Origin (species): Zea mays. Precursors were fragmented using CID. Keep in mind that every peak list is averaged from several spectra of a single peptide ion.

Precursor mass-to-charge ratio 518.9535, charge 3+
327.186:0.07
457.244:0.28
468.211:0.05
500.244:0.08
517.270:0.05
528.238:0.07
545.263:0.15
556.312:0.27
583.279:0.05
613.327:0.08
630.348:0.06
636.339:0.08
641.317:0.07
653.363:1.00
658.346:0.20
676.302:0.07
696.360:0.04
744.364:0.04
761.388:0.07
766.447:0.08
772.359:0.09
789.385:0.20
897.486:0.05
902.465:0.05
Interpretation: LGPNYLMLPVNAPR
Match confidence: 90%
Protein match: Catalase isozyme 3 (CAT3, P18123); Species: Zea mays; Order not shown by the fragments: L1-Y5, N11-R14
Peak labels: 327.186 [y6^2], 457.244 [y4], 517.270 [a5], 528.238 [b5-NH3], 545.263 [b5], 556.312 [y5], 630.348 [a6], 636.339 [y6-NH3], 641.317 [b6-NH3], 653.363 [y6], 658.346 [b6], 761.388 [a7], 766.447 [y7], 772.359 [b7-NH3], 789.385 [b7], 897.486 [y8], 902.465 [b8]